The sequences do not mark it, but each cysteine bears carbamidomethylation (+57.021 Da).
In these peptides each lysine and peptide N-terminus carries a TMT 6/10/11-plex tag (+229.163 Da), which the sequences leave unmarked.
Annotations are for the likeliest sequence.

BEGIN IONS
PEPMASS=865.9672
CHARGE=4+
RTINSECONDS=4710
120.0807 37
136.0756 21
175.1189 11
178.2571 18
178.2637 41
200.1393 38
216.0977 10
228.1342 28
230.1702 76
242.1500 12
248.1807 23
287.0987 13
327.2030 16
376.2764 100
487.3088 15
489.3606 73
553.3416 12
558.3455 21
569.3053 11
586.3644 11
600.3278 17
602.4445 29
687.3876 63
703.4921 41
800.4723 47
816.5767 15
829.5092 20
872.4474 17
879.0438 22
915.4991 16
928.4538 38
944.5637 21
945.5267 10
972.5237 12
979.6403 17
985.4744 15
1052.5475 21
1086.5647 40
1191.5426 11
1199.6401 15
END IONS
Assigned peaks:
  376.2764 y1 +K
  489.3606 y2 +L
  602.4445 y3 +L
  703.4921 y4 +T
  816.5767 y5 +L
  979.6403 y6 +Y
  487.3088 b3 +ASV
  558.3455 b4 +A
  687.3876 b5 +E
  800.4723 b6 +L
  915.4991 b7 +N(deam)
  972.5237 b8 +G
  1086.5647 b9 +N
  1199.6401 b10 +I
  200.1393 int(NI-CO)
  216.0977 int(QS)
  228.1342 int(NI)
  242.1500 int(IQ)
  287.0987 int(N(deam)GN)
  120.0807 imm(F)
  136.0756 imm(Y)
  230.1702 intact tag
Top hit: ASVAELN(deam)GNIQSVSETSSTTFQYLTLLK, secure
Chemical formula: C147[13C]8H252N34[15N]2O52; Theoretical neutral mass: 3459.8390 Da; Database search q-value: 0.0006; Neutral mass: 3459.840 Da; Order not shown by the fragments: A1-V3, Q11-Q22

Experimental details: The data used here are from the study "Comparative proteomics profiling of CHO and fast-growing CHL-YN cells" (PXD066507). The sample was prepared from Cricetulus griseus. Sample conditions: tmt channels: CHO-K1-IgG cells, CHL-YN-IgG cells, lung tissue (triplicates); fraction: 12. The peptides result from digestion with trypsin. Setup: Orbitrap Fusion Lumos, HCD.